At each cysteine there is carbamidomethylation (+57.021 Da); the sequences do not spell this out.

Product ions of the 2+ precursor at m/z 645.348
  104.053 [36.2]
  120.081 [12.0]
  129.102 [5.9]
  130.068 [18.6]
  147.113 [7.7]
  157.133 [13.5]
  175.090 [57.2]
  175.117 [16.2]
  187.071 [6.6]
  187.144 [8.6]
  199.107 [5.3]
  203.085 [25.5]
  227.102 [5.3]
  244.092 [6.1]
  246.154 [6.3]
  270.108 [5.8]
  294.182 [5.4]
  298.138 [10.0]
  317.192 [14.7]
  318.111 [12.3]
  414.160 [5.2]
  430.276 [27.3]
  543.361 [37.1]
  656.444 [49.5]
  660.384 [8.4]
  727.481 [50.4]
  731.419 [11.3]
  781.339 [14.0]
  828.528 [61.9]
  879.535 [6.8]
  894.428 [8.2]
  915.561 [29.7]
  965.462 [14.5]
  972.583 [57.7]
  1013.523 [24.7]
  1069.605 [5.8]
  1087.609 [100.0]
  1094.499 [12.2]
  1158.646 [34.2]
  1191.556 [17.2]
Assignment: MADGSTALILAAR - firm, 99%
Mods: none
Bonds covered: 12 of 12
Precursor neutral mass: 1288.681 Da
Order not shown by the fragments: none
Annotated peaks:
y_1 175.117
y_2 246.154
y_3 317.192
y_4 430.276
y_5 543.361
y_6 656.444
y_7 727.481
y_8 828.528
y_9 915.561
y_10 972.583
y_11 1087.609
y_12 1158.646
b_2 203.085
b_3 318.111
y_11-H2O 1069.605
a_2 175.090
internal AD 187.071
internal ADG 244.092
immonium M 104.053

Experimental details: The study provides deep-scale proteomes of cell lines used in SARS-CoV-2 research (Calu-3, Caco-2, ACE2-transfected A549 and Vero E6) and follows proteome changes in Vero E6 cells on viral infection. It also builds spectral libraries for DIA and PRM assays of SARS-CoV-2 proteins. The protein sample was treated with trypsin for digestion. The instrument was Orbitrap Fusion Lumos.